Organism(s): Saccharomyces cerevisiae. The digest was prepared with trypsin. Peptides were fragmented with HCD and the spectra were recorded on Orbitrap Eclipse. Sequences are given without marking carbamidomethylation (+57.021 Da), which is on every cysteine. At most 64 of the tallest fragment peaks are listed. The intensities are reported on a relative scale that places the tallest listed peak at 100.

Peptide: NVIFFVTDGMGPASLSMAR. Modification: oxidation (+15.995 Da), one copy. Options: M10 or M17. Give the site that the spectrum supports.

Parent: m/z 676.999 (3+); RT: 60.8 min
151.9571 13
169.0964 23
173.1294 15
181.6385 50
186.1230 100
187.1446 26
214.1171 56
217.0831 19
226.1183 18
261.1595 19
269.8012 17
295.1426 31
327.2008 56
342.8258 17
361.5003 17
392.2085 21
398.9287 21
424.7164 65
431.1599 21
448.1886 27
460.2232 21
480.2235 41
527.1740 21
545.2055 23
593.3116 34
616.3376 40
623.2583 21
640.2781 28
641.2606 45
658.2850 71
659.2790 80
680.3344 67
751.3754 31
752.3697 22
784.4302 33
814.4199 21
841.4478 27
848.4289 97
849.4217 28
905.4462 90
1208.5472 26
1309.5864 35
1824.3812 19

The fragment evidence, y6 at 680.3344, y8 at 848.4289 and y9 at 905.4462, agrees with M17 but not with M10. Modification site M17, peptide NVIFFVTDGMGPASLSM[+15.9949]AR.

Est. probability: 99%
Matched peaks: y4 (480.2235); y5 +L (593.3116); y6 +S (680.3344); y7 +A (751.3754); y8 +P (848.4289); y8^2+ (424.7164); y9 +G (905.4462); y12 +DGM (1208.5472); y13 +T (1309.5864); b2 +NV (214.1171); b3 +I (327.2008); y6-64 (616.3376); y8-64 (784.4302); y9-64 (841.4478); a2 (186.1230); int. PA (169.0964); int. TD (217.0831); int. GPA (226.1183); int. IF (261.1595); int. FF (295.1426)